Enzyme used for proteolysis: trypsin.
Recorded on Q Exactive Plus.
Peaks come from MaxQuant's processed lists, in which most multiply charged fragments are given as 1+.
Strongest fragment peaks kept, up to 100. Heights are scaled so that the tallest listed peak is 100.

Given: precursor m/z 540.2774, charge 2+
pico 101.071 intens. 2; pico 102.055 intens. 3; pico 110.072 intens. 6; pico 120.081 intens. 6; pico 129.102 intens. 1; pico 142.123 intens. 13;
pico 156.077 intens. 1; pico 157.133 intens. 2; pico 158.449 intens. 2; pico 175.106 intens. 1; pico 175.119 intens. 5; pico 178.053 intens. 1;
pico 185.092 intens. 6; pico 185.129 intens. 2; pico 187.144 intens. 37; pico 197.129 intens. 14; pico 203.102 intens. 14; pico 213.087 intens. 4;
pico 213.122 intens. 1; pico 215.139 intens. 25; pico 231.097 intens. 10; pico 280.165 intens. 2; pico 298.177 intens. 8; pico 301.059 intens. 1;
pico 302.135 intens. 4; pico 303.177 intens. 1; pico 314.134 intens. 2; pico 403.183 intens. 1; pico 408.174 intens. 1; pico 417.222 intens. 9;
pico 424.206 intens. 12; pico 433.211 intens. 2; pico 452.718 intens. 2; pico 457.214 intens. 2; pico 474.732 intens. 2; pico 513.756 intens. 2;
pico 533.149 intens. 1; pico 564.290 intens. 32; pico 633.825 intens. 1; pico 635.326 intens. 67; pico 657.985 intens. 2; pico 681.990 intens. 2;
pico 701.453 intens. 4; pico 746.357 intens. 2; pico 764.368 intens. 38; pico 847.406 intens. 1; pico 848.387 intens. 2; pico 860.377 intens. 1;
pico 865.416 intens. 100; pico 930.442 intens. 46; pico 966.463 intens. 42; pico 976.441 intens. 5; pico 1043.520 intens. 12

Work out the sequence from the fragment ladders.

The precursor appears at m/z 540.2774 with charge 2+; its neutral mass is 1078.540 Da.

y ions read from the C-terminal end; the starting point is water plus a proton (19.018):
y1 175.119: +156.101 = R
y2 303.177: +128.058 = Q
y3 417.222: +114.045 = N
y4 564.290: +147.068 = F
y5 635.326: +71.036 = A
y6 764.368: +129.042 = E
y7 865.416: +101.048 = T
y8 966.463: +101.047 = T
From: last y ion; to: whole peptide (MH+); difference: 113.08 = L/I

Result: ITTEAFNQR, 1078.541 Da (calculated). Telling L from I takes more than these masses.

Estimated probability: 99%
Assigned peaks: y1 (175.119), y2 (303.177), y3 (417.222), y4 (564.290), y5 (635.326), y6 (764.368), y7 (865.416), y7^2 (433.211), y8 (966.463), b2 (215.139), y6-H2O (746.357), y7-H2O (847.406), y7-NH3 (848.387), y7-H2O^2 (424.206), y8-H2O^2 (474.732), b2-H2O (197.129), b3-H2O (298.177), a2 (187.144), int. TT-CO (175.106), int. TT-H2O (185.092), int. TT (203.102), int. TE-H2O (213.087), int. TE (231.097), int. TEA (302.135), int. TTEA (403.183), Q immonium (101.071), E immonium (102.055), F immonium (120.081)